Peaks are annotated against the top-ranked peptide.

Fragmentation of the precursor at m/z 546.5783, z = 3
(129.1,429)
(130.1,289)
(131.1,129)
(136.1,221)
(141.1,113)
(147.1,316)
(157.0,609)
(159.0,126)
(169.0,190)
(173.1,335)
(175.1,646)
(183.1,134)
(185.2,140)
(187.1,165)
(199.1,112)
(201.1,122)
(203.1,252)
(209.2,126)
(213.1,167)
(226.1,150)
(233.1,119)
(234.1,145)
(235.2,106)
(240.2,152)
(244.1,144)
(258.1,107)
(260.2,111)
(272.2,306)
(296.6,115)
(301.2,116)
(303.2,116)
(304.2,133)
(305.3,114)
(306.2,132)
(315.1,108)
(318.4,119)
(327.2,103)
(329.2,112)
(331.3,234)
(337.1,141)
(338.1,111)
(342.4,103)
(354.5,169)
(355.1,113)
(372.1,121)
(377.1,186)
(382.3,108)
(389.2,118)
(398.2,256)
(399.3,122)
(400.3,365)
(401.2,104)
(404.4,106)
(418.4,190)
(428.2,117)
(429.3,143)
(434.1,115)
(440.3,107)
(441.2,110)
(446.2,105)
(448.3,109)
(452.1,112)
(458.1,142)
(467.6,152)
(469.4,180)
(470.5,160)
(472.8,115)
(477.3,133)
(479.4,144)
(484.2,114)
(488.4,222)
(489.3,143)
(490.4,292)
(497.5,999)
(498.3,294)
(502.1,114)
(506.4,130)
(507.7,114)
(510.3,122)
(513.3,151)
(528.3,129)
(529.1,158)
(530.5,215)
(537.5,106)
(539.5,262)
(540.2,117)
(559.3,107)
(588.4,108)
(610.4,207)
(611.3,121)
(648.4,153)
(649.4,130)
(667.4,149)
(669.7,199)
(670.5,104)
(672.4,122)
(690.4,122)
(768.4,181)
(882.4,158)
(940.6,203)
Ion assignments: 129.1 = y(1)-H2O+ | 136.1 = imm Y | 147.1 = y(1)+ | 175.1 = a(2)+ | 203.1 = b(2)+ | 234.1 = y(2)+ | 272.2 = a(3)+ | 331.3 = y(3)+ | 400.3 = y(4)-H3PO4+ | 401.2 = y(4)-H3PO4+ isotope | 513.3 = y(5)-H3PO4+ | 588.4 = y(11)++ | 610.4 = y(6)-H3PO4+
Possible peptides:
  SDPYHATTGPLS[+79.9663]PSK (very likely)
  SDPYHATTGPLSPS[+79.9663]K (long shot)
Too few site-determining ions to place the modification firmly.
Mods: phosphorylation on S12 | Precursor error: -0.2 ppm | Intensity explained: 20% | Cleavages seen: 5 of 14 | Species: Mus musculus

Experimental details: Biological source: Mus musculus. Instrument used: Orbitrap Fusion Lumos. Fragment masses are of low resolution, good to about 0.5 m/z.